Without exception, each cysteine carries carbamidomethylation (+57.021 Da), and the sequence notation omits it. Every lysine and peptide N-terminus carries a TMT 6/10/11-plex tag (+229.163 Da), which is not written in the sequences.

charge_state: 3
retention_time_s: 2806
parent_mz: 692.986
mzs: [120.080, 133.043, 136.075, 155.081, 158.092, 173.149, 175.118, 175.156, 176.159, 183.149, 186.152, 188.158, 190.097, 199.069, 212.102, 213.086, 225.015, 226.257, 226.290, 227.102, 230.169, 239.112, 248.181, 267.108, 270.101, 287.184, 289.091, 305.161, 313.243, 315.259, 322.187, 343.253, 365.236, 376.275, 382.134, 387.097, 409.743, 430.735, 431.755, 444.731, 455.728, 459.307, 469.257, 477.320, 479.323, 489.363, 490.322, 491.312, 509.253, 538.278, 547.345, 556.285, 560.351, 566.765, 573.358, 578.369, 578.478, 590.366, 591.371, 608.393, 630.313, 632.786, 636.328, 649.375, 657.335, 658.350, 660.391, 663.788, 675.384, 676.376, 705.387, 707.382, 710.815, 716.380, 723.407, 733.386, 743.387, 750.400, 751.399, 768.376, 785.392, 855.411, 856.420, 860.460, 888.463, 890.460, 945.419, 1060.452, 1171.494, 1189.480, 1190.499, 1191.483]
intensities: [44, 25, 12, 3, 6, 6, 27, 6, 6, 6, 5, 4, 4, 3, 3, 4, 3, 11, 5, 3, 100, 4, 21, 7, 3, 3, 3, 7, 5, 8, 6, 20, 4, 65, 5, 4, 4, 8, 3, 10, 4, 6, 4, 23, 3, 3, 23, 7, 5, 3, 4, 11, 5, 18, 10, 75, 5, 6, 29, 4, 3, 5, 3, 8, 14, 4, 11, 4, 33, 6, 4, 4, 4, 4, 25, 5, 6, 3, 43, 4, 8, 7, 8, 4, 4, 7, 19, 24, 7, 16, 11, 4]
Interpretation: LFTCHEDCQTSFFR (confidence 0.99)
Mods: only the fixed ones
Chemical formula: C88[13C]4H134N23[15N]O27S2
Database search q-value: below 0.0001
Observed mass: 2075.936 Da
Peak identities:
175.118 → y1 +R
322.187 → y2 +F
469.257 → y3 +F
556.285 → y4 +S
657.335 → y5 +T
785.392 → y6 +Q
945.419 → y7 +C
1060.452 → y8 +D
1189.480 → y9 +E
663.788 → y10 2+ +H
343.253 → b1 +L
490.322 → b2 +F
591.371 → b3 +T
751.399 → b4 +C
888.463 → b5 +H
444.731 → b5 2+
509.253 → b6 2+ +E
566.765 → b7 2+ +D
710.815 → b9 2+ +CQ
158.092 → y1-NH3
305.161 → y2-NH3
538.278 → y4-H2O
768.376 → y6-NH3
1171.494 → y9-H2O
573.358 → b3-H2O
733.386 → b4-H2O
315.259 → a1
723.407 → a4
860.460 → a5
382.134 → internal-HED
120.080 → imm. F
133.043 → imm. C(cam)
230.169 → intact tag

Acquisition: Origin (species): Homo sapiens. Sample details: strain: SaOS-2; material: osteosarcoma cells; tmt mix: MST4 overexpression and empty vector control, three replicates each. The proteins were cleaved with trypsin. Precursors were fragmented using HCD; instrument: Orbitrap Fusion.